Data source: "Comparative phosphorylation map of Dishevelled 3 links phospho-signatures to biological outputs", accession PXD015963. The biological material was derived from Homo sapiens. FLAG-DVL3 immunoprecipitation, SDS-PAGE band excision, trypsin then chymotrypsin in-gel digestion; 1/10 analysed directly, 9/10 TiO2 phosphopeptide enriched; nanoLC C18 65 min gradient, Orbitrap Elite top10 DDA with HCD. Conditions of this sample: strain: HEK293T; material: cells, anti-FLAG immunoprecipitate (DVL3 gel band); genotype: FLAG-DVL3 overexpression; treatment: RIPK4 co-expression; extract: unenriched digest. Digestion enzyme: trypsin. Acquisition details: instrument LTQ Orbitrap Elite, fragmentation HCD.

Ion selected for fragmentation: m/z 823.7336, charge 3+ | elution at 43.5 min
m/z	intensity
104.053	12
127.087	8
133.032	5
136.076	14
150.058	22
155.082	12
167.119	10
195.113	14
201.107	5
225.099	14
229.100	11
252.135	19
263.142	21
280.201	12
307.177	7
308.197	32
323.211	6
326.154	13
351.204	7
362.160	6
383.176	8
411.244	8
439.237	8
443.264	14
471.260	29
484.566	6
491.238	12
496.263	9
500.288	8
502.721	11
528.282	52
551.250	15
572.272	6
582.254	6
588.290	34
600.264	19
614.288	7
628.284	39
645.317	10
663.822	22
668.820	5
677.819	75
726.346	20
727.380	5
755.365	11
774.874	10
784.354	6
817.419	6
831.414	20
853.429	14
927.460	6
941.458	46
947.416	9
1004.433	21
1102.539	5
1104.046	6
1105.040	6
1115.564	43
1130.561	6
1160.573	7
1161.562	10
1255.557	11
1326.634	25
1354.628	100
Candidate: SHHTHPSYGPPGVPPLYGPPMLM 0.99
Theoretical neutral mass: 2468.1769 Da
Explained intensity: 84%
Cleavages seen: 17 of 22
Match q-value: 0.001
Protein: Segment polarity protein dishevelled homolog DVL-3 (DVL3, Q92997)
Observed mass: 2468.179 Da
Termini: one end was not made by the enzyme
Assignments:
- y1, 150.058
- y2, 263.142
- y4, 491.238
- y5, 588.290
- y6, 645.317
- y10, 1115.564
- b2, 225.099
- b3, 362.160
- b5, 600.264
- b7, 784.354
- b8, 947.416
- b9, 1004.433
- b9++, 502.721
- b10++, 551.250
- b12, 1255.557
- b12++, 628.284
- b13, 1354.628
- b13++, 677.819
- b14++, 726.346
- b15++, 774.874
- b16++, 831.414
- b18++, 941.458
- b21++, 1104.046
- b22++, 1160.573
- b5-H2O, 582.254
- b13-H2O++, 668.820
- a5, 572.272
- a13, 1326.634
- internal GP-CO, 127.087
- internal GP, 155.082
- internal PP-CO, 167.119
- internal PP, 195.113
- internal PM-CO, 201.107
- internal PM, 229.100
- internal GPP, 252.135
- internal PPL, 308.197
- internal PPM, 326.154
- internal PPGV, 351.204
- internal GPPM, 383.176
- internal PPML, 439.237
- internal PPLY, 471.260
- internal PPLYG, 528.282
- Imm-M, 104.053
- Imm-Y, 136.076